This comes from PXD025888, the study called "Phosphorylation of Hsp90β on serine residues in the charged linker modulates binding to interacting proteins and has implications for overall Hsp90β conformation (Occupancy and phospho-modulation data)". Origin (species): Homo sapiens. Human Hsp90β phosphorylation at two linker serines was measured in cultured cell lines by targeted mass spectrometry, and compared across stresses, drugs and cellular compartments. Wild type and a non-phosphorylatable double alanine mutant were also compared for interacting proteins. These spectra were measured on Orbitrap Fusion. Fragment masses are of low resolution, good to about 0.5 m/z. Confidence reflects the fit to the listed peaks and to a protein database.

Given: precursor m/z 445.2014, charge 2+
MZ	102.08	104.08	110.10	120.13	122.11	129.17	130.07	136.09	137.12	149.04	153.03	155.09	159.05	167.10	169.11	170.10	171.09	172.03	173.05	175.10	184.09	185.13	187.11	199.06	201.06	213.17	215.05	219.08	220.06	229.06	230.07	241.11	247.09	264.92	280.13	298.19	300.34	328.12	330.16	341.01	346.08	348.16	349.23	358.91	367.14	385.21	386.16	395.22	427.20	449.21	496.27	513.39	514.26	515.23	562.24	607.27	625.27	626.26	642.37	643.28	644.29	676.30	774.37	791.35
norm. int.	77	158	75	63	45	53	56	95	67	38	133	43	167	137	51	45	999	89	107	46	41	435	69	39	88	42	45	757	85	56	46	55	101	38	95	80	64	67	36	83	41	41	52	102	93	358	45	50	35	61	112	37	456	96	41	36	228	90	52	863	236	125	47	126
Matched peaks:
m/z 643.28: y5
m/z 219.08: a2
m/z 514.26: y4
m/z 185.13: y1
m/z 385.21: y3
m/z 644.29: y5 iso1
m/z 625.27: y5-18
m/z 104.08: imm. M
m/z 167.10: y1-18
m/z 496.27: y4-18
m/z 247.09: b2
m/z 515.23: y4 iso1
m/z 280.13: y2-18
m/z 367.14: y3-18
m/z 298.19: y2
m/z 229.06: b2-18
m/z 774.37: y6
m/z 386.16: y3 iso1
m/z 348.16: a3
Leading candidate: DMEESIR(+10.01) (99%)
Mods: a heavy SILAC label on R7; Elemental formula: C28[13C]6H58N6[15N]4O15S; Theoretical neutral mass: 888.3887 Da; Precursor error: -0.5 ppm; Share of listed intensity explained: 53%; Bonds covered: 6 of 6; From protein: Glucosidase 2 subunit beta (PRKCSH, P14314); Residues: 386-392; Species: Homo sapiens; Observed mass: 888.388 Da